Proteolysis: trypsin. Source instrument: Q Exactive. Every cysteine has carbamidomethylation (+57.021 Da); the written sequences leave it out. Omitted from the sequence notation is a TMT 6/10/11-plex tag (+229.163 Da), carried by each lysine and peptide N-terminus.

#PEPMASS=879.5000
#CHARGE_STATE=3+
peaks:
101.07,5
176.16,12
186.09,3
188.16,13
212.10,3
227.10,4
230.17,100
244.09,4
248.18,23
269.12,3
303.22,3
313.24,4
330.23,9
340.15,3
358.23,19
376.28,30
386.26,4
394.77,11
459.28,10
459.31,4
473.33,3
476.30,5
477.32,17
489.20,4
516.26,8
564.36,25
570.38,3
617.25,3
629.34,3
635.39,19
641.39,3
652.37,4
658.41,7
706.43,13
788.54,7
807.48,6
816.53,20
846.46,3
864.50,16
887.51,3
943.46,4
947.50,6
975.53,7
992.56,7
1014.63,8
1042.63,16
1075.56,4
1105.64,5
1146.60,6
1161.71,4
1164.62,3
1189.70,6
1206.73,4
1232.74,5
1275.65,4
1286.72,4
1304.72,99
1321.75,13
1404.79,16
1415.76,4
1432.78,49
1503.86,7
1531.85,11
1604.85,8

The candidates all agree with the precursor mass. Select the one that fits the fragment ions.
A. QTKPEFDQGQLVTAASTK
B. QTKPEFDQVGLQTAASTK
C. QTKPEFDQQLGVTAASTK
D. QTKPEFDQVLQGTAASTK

It's D: QTKPEFDQVLQGTAASTK.

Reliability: 99%
Peak assignments: 186.09 internal QG | 227.10 internal PE | 230.17 tag ion | 244.09 internal DQ | 330.23 a1 | 358.23 b1 | 376.28 y1 | 459.28 b2 | 459.31 y2-H2O | 477.32 y2 | 489.20 internal PEFD | 564.36 y3 | 617.25 internal PEFDQ | 635.39 y4 | 706.43 y5 | 788.54 a3 | 807.48 y6 | 816.53 b3 | 864.50 y7 | 975.53 y8-NH3 | 992.56 y8 | 1014.63 a5 | 1042.63 b5 | 1105.64 y9 | 1161.71 a6 | 1189.70 b6 | 1286.72 b7-H2O | 1304.72 b7 | 1404.79 a8 | 1415.76 b8-NH3 | 1432.78 b8 | 1503.86 a9 | 1531.85 b9